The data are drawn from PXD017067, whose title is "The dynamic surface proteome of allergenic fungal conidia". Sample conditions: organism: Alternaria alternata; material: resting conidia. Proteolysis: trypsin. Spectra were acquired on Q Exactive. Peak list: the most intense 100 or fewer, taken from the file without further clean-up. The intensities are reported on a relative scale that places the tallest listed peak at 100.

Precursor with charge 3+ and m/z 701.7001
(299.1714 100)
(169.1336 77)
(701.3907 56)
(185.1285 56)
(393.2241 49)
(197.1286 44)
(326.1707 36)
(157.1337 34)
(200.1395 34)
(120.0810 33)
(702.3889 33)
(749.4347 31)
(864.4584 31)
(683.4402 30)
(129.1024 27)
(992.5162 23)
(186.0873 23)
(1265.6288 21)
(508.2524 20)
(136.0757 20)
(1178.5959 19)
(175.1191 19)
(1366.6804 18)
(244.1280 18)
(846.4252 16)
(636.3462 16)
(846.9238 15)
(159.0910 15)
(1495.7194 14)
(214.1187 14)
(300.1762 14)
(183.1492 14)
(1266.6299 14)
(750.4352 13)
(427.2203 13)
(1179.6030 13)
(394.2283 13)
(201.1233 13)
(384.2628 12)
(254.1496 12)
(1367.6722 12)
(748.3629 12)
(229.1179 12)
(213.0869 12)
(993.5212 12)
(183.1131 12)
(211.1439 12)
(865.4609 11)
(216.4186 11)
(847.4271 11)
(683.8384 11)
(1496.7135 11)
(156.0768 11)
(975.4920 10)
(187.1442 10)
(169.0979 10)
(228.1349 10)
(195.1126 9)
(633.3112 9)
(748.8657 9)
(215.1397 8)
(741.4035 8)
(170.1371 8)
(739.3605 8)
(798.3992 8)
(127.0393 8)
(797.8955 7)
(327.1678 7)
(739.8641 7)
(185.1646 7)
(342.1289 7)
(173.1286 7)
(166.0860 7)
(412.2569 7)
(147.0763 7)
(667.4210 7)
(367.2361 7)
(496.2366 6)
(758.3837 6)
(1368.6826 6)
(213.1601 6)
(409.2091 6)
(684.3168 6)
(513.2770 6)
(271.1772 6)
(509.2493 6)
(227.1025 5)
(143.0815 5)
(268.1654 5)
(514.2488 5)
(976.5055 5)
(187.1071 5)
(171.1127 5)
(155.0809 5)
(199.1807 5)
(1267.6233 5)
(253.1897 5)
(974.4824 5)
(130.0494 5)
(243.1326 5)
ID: IANLPVETSWQDLKDFAR - 99%
Mods: none | Explained intensity: 71% | Cleavages seen: 15 of 17
Marked peaks:
299.1714 → b3
169.1336 → int(PV-CO)
185.1285 → b2
393.2241 → y3
197.1286 → int(PV)
326.1707 → int(PVE)
157.1337 → a2
200.1395 → int(NL-CO)
120.0810 → immonium F
749.4347 → y6
864.4584 → y7
992.5162 → y8
186.0873 → int(AN)
1265.6288 → y10
508.2524 → y4
1178.5959 → y9
175.1191 → y1
1366.6804 → y11
244.1280 → int(KD)
846.4252 → y14²⁺
636.3462 → y5
846.9238 → y14²⁺ 13C
159.0910 → immonium W
1495.7194 → y12
300.1762 → b3 13C
183.1492 → int(LP-CO)
1266.6299 → y10 13C
750.4352 → y6 13C
427.2203 → int(PVET)
1179.6030 → y9 13C
394.2283 → y3 13C
201.1233 → int(VE-CO)
384.2628 → a4
1367.6722 → y11 13C
748.3629 → y12²⁺
229.1179 → int(VE)
993.5212 → y8 13C
211.1439 → int(LP)
865.4609 → y7 13C
847.4271 → y14²⁺ 13C2
683.8384 → y11²⁺
1496.7135 → y12 13C
975.4920 → y8-NH3
228.1349 → int(NL)
633.3112 → y10²⁺
748.8657 → y12²⁺ 13C
170.1371 → int(PV-CO) 13C
739.3605 → y12-H2O²⁺
798.3992 → y13²⁺ 13C
797.8955 → y13²⁺
739.8641 → y12-H2O²⁺ 13C
412.2569 → b4
1368.6826 → y11 13C2
271.1772 → a3
514.2488 → int(PVETS)
1267.6233 → y10 13C2